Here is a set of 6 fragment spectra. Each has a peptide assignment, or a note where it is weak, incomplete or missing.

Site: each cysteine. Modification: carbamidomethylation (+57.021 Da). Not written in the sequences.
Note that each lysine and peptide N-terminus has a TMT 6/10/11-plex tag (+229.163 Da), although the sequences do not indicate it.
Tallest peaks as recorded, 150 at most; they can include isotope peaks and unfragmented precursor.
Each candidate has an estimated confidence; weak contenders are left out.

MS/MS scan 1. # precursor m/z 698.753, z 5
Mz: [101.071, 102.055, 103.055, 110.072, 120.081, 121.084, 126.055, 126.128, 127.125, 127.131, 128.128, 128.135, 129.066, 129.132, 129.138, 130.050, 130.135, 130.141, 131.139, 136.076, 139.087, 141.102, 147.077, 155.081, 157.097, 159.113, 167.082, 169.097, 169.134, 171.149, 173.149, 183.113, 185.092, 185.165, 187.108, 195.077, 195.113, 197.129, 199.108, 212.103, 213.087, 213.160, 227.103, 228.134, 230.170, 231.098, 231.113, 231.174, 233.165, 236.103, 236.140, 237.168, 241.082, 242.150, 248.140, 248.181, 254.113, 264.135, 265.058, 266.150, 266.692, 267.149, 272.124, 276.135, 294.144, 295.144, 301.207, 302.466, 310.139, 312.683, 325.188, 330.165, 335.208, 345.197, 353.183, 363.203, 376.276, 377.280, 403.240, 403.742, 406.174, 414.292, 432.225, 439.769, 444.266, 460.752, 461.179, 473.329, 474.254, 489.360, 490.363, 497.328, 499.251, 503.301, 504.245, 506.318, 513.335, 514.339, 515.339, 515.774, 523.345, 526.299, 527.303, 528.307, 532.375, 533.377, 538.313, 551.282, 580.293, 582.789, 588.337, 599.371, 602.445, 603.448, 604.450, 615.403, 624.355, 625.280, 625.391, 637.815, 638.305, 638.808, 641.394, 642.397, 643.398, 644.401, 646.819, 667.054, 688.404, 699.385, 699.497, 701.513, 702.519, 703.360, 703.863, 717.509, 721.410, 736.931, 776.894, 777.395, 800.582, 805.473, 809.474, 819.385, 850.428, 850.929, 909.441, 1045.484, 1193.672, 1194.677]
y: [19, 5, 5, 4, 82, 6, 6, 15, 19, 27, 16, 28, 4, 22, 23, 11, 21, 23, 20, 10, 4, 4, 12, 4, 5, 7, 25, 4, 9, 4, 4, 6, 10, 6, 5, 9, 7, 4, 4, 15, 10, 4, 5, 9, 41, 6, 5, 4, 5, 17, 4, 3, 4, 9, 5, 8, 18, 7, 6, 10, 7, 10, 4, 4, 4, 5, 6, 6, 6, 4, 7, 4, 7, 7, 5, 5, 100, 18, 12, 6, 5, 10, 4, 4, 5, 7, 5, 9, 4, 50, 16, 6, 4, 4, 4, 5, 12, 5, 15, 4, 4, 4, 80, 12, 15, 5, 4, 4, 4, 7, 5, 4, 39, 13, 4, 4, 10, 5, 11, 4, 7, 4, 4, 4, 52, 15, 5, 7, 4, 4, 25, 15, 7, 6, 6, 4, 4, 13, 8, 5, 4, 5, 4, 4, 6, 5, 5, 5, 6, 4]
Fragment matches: -
Plausible peptides: unknown

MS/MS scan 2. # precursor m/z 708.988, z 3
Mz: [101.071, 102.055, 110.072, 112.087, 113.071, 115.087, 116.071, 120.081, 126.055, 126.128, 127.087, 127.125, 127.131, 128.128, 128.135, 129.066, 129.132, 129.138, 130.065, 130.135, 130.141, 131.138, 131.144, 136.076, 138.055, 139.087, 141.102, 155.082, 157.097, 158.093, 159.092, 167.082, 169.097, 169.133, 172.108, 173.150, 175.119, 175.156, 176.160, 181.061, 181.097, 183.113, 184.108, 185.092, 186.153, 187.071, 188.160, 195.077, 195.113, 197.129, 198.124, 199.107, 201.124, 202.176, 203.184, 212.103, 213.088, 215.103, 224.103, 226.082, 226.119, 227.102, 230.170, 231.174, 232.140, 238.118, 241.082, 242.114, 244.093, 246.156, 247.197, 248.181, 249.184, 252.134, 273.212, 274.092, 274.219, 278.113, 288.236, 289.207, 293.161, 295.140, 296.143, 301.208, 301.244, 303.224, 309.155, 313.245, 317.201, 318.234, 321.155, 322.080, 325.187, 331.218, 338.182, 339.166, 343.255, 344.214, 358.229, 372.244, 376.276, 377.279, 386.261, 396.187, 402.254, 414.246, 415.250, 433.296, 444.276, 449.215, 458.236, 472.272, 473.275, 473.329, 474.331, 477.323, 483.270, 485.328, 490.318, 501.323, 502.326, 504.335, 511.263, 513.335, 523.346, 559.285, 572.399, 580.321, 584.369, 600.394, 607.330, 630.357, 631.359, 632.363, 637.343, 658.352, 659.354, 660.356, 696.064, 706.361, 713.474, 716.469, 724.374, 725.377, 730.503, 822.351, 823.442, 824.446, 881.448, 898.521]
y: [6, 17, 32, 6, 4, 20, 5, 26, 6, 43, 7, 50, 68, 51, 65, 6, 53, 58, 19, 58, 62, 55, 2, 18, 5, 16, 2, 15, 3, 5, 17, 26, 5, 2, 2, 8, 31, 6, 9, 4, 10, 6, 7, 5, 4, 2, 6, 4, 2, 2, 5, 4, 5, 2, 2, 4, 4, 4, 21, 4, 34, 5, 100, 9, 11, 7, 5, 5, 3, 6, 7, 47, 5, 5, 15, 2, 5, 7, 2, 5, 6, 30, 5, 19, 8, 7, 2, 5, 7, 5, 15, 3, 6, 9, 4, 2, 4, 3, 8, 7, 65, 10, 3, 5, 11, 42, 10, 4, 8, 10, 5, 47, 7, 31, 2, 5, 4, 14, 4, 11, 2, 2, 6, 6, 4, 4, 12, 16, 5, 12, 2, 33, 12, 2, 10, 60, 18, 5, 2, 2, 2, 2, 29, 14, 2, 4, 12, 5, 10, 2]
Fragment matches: 101.071 (Imm-Q); 112.087 (Imm-R-NH3); 126.128 (tag reporter); 127.125 (tag reporter); 127.131 (tag reporter); 128.128 (tag reporter); 128.135 (tag reporter); 129.132 (tag reporter); 129.138 (tag reporter); 130.135 (tag reporter); 130.141 (tag reporter); 131.138 (tag reporter); 131.144 (tag reporter); 158.093 (y1-NH3); 159.092 (Imm-W); 175.119 (y1); 224.103 (int SGP-H2O); 230.170 (cleaved tag); 231.174 (cleaved tag+i); 242.114 (int SGP); 246.156 (y2); 273.212 (a1); 274.219 (a1+i); 301.208 (b1); 322.080 (int PGS[+79.9663]); 325.187 (int PQV); 358.229 (b2); 414.246 (y4); 415.250 (y4+i); 444.276 (a3); 472.272 (b3); 473.275 (b3+i); 483.270 (y5-H3PO4); 580.321 (y6-H3PO4); 630.357 (a4); 631.359 (a4+i); 632.363 (a4+2i); 637.343 (y7-H3PO4); 658.352 (b4); 659.354 (b4+i); 660.356 (b4+2i); 724.374 (y8-H3PO4); 725.377 (y8-H3PO4+i); 822.351 (y8); 823.442 (y9-H3PO4); 824.446 (y9-H3PO4+i); 881.448 (b7-H3PO4)
Plausible peptides:
#1 AGNWPGS[+79.9663]PQVSGPS[+79.9663]PAAR: 98%
PTMs: phosphorylation on S7 and phosphorylation on S14; Matched intensity: 58%

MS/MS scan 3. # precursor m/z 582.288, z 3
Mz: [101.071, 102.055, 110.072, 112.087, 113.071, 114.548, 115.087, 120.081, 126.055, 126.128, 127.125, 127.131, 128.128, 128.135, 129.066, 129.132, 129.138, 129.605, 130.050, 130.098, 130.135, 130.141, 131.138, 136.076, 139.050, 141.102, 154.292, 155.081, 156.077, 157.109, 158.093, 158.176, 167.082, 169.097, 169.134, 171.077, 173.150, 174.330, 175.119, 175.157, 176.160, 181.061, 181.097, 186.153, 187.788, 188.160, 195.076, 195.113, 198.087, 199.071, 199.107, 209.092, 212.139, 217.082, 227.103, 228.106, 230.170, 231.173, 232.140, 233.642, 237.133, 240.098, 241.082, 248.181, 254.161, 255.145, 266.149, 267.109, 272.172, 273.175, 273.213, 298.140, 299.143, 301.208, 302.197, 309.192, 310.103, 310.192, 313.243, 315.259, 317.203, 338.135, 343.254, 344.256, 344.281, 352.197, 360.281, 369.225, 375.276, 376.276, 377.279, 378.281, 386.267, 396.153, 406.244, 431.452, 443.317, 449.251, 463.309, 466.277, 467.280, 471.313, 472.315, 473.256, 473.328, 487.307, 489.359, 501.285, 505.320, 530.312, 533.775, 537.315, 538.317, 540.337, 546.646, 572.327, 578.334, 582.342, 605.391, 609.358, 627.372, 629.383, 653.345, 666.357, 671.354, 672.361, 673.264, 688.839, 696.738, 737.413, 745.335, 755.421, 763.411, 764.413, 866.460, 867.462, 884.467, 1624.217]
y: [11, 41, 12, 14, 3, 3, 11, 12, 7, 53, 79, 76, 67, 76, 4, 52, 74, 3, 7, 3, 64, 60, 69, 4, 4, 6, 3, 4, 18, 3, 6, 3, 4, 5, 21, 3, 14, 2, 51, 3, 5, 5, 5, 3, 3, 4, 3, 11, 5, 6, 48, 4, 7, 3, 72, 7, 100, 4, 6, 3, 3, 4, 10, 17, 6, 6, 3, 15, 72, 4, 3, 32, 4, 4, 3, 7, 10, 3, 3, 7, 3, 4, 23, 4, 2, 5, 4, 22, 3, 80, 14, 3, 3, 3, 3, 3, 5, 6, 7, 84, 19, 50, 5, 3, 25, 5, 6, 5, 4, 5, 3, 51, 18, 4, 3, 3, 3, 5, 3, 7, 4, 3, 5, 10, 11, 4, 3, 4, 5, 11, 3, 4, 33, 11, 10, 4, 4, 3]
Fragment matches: 101.071 (Imm-Q); 102.055 (Imm-E); 112.087 (Imm-R-NH3); 126.128 (tag reporter); 127.125 (tag reporter); 127.131 (tag reporter); 128.128 (tag reporter); 128.135 (tag reporter); 129.132 (tag reporter); 129.138 (tag reporter); 130.135 (tag reporter); 130.141 (tag reporter); 131.138 (tag reporter); 157.109 (y1-H2O); 158.093 (y1-NH3); 175.119 (y1); 230.170 (cleaved tag); 231.173 (cleaved tag+i); 233.642 (y4^2); 254.161 (y2-H2O); 255.145 (y2-NH3); 266.149 (int APP); 272.172 (y2); 273.175 (y2+i); 298.140 (int PEA); 299.143 (int PEA+i); 315.259 (a1); 343.254 (b1); 344.256 (b1+i); 352.197 (y3-NH3); 369.225 (y3); 443.317 (a2); 449.251 (y4-NH3); 466.277 (y4); 467.280 (y4+i); 471.313 (b2); 472.315 (b2+i); 537.315 (y5); 538.317 (y5+i); 540.337 (b3-H3PO4); 627.372 (b4-H3PO4); 666.357 (y6); 755.421 (b5-H3PO4); 763.411 (y7); 764.413 (y7+i); 884.467 (b6-H3PO4)
Plausible peptides:
#1 LQS[+79.9663]SQEPEAPPPR: 65%
#2 LQSS[+79.9663]QEPEAPPPR: 35%
The peaks do not settle the modification site.

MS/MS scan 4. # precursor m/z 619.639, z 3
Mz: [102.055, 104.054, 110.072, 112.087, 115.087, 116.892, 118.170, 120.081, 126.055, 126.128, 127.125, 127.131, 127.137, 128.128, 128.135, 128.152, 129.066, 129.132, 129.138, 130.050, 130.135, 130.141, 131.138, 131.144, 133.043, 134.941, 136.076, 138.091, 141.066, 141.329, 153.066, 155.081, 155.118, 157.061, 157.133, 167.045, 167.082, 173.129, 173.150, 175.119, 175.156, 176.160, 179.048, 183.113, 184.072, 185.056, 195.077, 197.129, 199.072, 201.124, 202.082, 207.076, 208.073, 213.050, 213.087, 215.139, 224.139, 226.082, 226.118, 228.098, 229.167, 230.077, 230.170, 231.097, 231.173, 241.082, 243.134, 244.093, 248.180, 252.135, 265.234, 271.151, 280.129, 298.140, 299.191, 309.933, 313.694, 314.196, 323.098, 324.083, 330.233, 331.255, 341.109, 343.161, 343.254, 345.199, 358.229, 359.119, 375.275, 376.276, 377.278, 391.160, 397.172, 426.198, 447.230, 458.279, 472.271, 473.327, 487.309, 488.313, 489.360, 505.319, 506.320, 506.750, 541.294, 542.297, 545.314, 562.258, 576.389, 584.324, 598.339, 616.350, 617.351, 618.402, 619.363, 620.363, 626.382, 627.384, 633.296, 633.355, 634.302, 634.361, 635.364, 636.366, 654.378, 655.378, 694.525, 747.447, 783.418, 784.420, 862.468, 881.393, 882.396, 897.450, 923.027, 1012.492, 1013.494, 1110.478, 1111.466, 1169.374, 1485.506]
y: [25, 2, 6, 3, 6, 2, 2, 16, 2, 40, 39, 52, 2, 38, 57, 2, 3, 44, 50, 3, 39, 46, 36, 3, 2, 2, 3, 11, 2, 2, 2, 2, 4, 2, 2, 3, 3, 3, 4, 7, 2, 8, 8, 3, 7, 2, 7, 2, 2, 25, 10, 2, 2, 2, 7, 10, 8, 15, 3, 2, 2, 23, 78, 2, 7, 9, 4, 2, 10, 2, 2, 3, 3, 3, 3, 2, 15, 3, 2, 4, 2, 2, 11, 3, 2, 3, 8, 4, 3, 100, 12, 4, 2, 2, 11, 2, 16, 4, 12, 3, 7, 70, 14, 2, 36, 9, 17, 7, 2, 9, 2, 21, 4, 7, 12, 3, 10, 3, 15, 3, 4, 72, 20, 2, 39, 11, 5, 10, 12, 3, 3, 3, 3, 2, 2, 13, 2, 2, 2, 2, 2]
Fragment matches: 102.055 (Imm-E); 126.128 (tag reporter); 127.125 (tag reporter); 127.131 (tag reporter); 127.137 (tag reporter); 128.128 (tag reporter); 128.135 (tag reporter); 129.132 (tag reporter); 129.138 (tag reporter); 130.135 (tag reporter); 130.141 (tag reporter); 131.138 (tag reporter); 131.144 (tag reporter); 202.082 (int ND-CO); 215.139 (int IE-CO); 226.082 (int EN-H2O); 230.077 (int ND); 230.170 (cleaved tag); 231.173 (cleaved tag+i); 243.134 (int IE); 244.093 (int EN); 330.233 (a1); 341.109 (int END-H2O); 343.161 (int NDI); 358.229 (b1); 359.119 (int END); 376.276 (y1); 377.278 (y1+i); 472.271 (b2); 487.309 (y2-H2O); 488.313 (y2-H2O+i); 505.319 (y2); 506.320 (y2+i); 541.294 (b3-H3PO4); 542.297 (b3-H3PO4+i); 616.350 (y3-H2O); 617.351 (y3-H2O+i); 634.361 (y3); 635.364 (y3+i); 636.366 (y3+2i); 654.378 (b4-H3PO4); 655.378 (b4-H3PO4+i); 747.447 (y4); 783.418 (b5-H3PO4); 784.420 (b5-H3PO4+i); 862.468 (y5); 881.393 (b5); 882.396 (b5+i); 1012.492 (b7-H3PO4); 1013.494 (b7-H3PO4+i); 1110.478 (b7); 1111.466 (b7+i)
Plausible peptides:
#1 QNS[+79.9663]IENDIEEK: 99%
PTMs: phosphorylation on S3; Matched intensity: 74%

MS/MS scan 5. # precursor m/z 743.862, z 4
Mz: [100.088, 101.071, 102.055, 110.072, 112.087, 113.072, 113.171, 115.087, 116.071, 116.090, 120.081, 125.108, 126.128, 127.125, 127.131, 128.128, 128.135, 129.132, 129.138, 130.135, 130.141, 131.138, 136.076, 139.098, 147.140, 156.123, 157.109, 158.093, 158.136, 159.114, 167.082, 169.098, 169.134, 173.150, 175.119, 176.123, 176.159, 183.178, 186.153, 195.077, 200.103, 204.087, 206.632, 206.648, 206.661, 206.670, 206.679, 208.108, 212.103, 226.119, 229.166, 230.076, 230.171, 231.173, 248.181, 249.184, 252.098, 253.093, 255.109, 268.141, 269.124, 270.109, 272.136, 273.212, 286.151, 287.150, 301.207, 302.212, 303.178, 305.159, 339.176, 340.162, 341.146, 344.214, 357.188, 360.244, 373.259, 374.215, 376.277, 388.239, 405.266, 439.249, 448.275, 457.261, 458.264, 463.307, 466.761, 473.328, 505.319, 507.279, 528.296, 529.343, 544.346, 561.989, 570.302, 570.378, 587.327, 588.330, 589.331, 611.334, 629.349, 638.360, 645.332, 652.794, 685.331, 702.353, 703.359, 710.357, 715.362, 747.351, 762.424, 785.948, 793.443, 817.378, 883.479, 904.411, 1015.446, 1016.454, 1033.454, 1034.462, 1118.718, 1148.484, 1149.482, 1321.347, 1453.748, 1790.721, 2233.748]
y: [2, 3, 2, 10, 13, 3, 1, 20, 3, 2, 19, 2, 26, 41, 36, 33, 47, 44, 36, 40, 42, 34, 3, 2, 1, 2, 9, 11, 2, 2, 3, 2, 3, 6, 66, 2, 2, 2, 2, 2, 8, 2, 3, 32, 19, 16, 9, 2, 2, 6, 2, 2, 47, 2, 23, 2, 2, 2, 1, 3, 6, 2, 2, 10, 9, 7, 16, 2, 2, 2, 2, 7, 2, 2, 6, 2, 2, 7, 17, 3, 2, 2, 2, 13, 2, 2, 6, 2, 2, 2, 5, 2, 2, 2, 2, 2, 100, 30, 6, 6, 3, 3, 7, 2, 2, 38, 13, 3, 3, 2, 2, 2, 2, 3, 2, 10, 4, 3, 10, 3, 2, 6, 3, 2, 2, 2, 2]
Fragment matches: -
Plausible peptides: unidentified

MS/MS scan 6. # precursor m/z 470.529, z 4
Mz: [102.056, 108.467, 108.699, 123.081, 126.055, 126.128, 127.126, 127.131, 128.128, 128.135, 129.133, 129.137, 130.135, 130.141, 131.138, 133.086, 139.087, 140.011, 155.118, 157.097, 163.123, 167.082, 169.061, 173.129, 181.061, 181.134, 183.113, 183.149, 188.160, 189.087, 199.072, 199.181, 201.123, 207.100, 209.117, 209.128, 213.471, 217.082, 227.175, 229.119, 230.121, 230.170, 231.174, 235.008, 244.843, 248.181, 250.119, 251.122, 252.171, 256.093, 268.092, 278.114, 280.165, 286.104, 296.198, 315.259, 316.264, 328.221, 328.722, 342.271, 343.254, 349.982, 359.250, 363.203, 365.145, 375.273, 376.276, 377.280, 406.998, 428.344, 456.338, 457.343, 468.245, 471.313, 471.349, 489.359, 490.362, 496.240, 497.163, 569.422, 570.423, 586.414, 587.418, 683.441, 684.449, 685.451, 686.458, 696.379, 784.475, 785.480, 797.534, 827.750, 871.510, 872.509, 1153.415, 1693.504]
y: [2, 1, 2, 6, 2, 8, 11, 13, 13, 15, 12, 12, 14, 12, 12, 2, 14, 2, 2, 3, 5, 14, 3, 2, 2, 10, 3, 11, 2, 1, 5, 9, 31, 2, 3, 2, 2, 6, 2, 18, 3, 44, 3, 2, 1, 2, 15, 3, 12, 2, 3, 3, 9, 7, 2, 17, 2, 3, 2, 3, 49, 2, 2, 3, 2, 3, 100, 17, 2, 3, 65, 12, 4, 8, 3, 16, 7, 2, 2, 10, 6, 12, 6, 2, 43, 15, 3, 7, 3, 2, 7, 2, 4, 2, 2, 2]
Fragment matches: 102.056 (Imm-E); 126.128 (tag reporter); 127.126 (tag reporter); 127.131 (tag reporter); 128.128 (tag reporter); 128.135 (tag reporter); 129.133 (tag reporter); 129.137 (tag reporter); 130.135 (tag reporter); 130.141 (tag reporter); 131.138 (tag reporter); 173.129 (int IS-CO); 183.113 (int IS-H2O); 189.087 (int SE-CO); 199.072 (int SE-H2O); 199.181 (int IL-CO); 201.123 (int IS); 217.082 (int SE); 227.175 (int IL); 229.119 (int LD); 230.121 (int LD+i); 230.170 (cleaved tag); 231.174 (cleaved tag+i); 315.259 (a1); 316.264 (a1+i); 328.221 (y4-H3PO4^2); 328.722 (y4-H3PO4^2+i); 343.254 (b1); 359.250 (y1-NH3); 376.276 (y1); 377.280 (y1+i); 428.344 (a2); 456.338 (b2); 457.343 (b2+i); 471.349 (y2-H2O); 489.359 (y2); 490.362 (y2+i); 497.163 (int ISES[+79.9663]); 569.422 (b3); 570.423 (b3+i); 586.414 (y3); 587.418 (y3+i); 684.449 (b4); 685.451 (b4+i); 686.458 (b4+2i); 784.475 (y5-H3PO4); 785.480 (y5-H3PO4+i); 797.534 (b5); 871.510 (y6-H3PO4); 872.509 (y6-H3PO4+i)
Plausible peptides:
#1 IILDLISES[+79.9663]PIK: 95%
PTMs: phosphorylation on S9; Matched intensity: 77%

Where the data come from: Sample origin: Homo sapiens. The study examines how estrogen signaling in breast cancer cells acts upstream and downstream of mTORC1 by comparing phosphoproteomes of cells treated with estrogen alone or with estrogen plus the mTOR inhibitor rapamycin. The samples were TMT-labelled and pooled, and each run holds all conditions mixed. Instrument: Q Exactive.